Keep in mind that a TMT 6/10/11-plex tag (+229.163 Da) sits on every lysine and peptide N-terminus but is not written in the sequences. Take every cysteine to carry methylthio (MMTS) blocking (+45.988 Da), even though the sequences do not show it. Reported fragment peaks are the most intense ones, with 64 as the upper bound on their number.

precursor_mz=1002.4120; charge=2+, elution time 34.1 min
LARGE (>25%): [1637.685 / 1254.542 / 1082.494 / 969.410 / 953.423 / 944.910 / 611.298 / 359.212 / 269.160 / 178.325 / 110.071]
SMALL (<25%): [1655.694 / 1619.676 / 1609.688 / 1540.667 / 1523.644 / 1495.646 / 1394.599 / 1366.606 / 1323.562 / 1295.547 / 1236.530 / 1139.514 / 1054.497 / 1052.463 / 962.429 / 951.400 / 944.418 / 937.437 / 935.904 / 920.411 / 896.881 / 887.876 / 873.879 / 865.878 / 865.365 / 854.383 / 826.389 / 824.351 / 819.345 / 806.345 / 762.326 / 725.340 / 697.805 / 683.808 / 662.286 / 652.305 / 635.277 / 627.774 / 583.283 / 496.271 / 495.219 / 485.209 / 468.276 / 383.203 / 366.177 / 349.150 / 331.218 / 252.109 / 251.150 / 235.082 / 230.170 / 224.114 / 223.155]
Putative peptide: EHDNEDLGDS(+79.97)AENHL 0.99
Modifications: phosphorylation on S10
Share of listed intensity explained: 77%
Bond coverage: 12 of 14
Source protein: Histidine-rich calcium-binding protein (Hrc, Q9WVE4)
Residues: 120-134
Protein's organism: Mus musculus
Measured neutral mass: 2002.809 Da
Termini: one end was not made by the enzyme
Order taken from the database: A11-E12, H14-L15
Fragment annotation:
mz,ion
969.410,b6
953.423,p-H3PO4^2
110.071,immonium H
611.298,b3
269.160,y2
1082.494,b7
359.212,b1
1637.685,b13-H3PO4
1254.542,b9
230.170,intact tag
496.271,b2
1523.644,b12-H3PO4
854.383,b5
383.203,y3
887.876,b14-H3PO4^2
252.109,internal NH
1323.562,b10-H3PO4
937.437,y9-H3PO4
1139.514,b8
725.340,b4
251.150,y2-H2O
824.351,y8-H3PO4
1394.599,b11-H3PO4
366.177,y3-NH3
652.305,y6-H3PO4
662.286,b10-H3PO4^2
331.218,a1
826.389,a5
468.276,a2
697.805,b11-H3PO4^2
627.774,b9^2
1054.497,a7
224.114,internal NH-CO
495.219,y4-NH3
1295.547,y12-H3PO4
1236.530,b9-H2O
762.326,b12-H3PO4^2
583.283,y5
1052.463,y10-H3PO4
951.400,b6-H2O
819.345,b13-H3PO4^2

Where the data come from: Biological source: Mus musculus. Recorded for this sample: strain: C57BL/6J; material: quadriceps muscle; extract: TiO2 phosphopeptide enrichment (acetyl-lysine flow-through); sex: female; mixed groups: young, aged, aged + Corylin, pooled reference. Proteins were proteolysed with trypsin. The spectra were recorded on Orbitrap Fusion Lumos.